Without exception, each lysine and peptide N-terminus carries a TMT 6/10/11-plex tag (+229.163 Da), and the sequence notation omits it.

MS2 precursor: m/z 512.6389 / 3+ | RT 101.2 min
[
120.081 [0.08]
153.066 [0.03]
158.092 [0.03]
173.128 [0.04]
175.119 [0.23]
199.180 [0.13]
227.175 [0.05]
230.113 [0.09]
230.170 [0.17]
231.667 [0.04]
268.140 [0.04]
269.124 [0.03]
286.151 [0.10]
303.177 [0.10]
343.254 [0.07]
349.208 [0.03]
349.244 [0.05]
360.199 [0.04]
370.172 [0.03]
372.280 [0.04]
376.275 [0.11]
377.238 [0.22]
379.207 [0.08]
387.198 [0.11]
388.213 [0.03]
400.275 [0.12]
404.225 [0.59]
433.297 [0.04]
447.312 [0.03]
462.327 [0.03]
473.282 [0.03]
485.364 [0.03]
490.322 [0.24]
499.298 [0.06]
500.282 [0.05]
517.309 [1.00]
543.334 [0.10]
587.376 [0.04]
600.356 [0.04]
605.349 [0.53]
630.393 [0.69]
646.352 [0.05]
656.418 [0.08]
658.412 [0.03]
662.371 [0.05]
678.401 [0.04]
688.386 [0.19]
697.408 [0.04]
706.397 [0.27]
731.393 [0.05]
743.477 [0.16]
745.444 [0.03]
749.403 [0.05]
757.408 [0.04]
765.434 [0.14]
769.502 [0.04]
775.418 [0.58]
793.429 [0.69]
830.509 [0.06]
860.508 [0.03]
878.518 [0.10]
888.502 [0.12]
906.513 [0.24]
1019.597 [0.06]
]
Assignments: y(1) = 175.119, y(2) = 303.177, y(3) = 404.225, y(4) = 517.309, y(5) = 630.393, y(6) = 743.477, y(7) = 830.509, b(1) = 377.238, b(2) = 490.322, b(3) = 605.349, b(4) = 706.397, b(5) = 793.429, b(6) = 906.513, b(7) = 1019.597, y(1)-NH3 = 158.092, y(2)-NH3 = 286.151, y(3)-NH3 = 387.198, y(4)-H2O = 499.298, y(4)-NH3 = 500.282, b(4)-H2O = 688.386, b(5)-H2O = 775.418, b(6)-H2O = 888.502, a(1) = 349.244, a(2) = 462.327, a(4) = 678.401, a(5) = 765.434, a(6) = 878.518, int LL-CO = 199.180, int LL = 227.175, int TQ = 230.113, immonium F = 120.081, whole tag = 230.170
Putative peptide: FIDTSLLITQR
Certainty: 0.99
Modified residues: only the fixed ones
Elemental formula: C67[13C]4H119N16[15N]O20
Calculated mass: 1534.8922 Da
Protein match: Mitochondrial import inner membrane translocase subunit Tim8 (Tim8, Q9Y1A3)
Species: Drosophila melanogaster

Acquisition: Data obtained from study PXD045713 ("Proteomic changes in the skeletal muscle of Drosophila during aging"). Sample species: Drosophila melanogaster. Experimental condition: run type: fraction series; strain: w1118; material: thorax (skeletal muscle), male; mixed conditions: age 1 week and 8 weeks; fraction: 11. The protease here was trypsin. Acquisition details: instrument Orbitrap Fusion, fragmentation HCD.